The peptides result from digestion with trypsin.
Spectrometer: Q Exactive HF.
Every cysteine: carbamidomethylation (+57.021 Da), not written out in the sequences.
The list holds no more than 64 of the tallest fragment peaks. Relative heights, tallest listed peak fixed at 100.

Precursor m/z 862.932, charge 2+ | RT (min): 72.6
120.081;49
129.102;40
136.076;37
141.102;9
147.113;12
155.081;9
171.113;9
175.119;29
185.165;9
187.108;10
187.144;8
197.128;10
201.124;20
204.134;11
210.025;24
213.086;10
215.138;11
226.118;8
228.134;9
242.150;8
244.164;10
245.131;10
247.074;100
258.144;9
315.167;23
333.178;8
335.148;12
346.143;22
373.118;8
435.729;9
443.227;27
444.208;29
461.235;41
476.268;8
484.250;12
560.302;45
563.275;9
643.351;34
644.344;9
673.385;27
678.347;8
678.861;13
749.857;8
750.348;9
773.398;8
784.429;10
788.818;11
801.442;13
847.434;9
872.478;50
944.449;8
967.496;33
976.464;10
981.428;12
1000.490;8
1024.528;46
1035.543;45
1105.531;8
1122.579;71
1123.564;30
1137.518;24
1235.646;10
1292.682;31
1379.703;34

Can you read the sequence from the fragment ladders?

The precursor, m/z 862.932 with charge state 2+, has neutral mass 1723.849 Da.

y ladder from the C-terminus, baseline water + proton = 19.018:
y1 147.113: +128.095 = K
y2 204.134: +57.021 = G
y3 333.178: +129.044 = E
y4 461.235: +128.057 = Q
y5 560.302: +99.067 = V
y6 673.385: +113.083 = L/I
y7 801.442: +128.057 = Q
y8 872.478: +71.036 = A
y9 1035.543: +163.065 = Y
y10 1122.579: +87.036 = S
y11 1235.646: +113.067 = L/I
y12 1292.682: +57.036 = G
y13 1379.703: +87.021 = S
Mass difference, last y ion to MH+: 345.15 = a gap, left open

b ions, from the N-terminus, starting at a proton (1.007):
b2 247.074: +246.067 = perhaps D + M (order unknown)
b3 346.143: +99.069 = V

The steps fix <gap 246.067>VSGLSYAQLVQEGK, where a mass stands for residues that they leave open. L = Leu or Ile.

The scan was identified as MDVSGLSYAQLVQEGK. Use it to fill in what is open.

246.067: MD, 246.067 by calculation
The whole peptide comes to 1723.845 Da, against 1723.849 measured.

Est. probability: 99%
Fragment matches: 247.07 b(2); 1122.58 y(10); 872.48 y(8); 1035.54 y(9); 560.30 y(5); 461.24 y(4); 129.10 y(1)-H2O; 136.08 immonium Y; 1379.70 y(13); 1292.68 y(12); 444.21 y(4)-NH3; 443.23 y(4)-H2O; 673.39 y(6); 315.17 y(3)-H2O; 346.14 b(3); 201.12 internal LS; 801.44 y(7); 147.11 y(1); 204.13 y(2); 1235.65 y(11); 187.11 y(2)-NH3; 258.14 internal SGL; 228.13 internal VQ; 171.11 internal GL; 333.18 y(3); 242.15 internal QL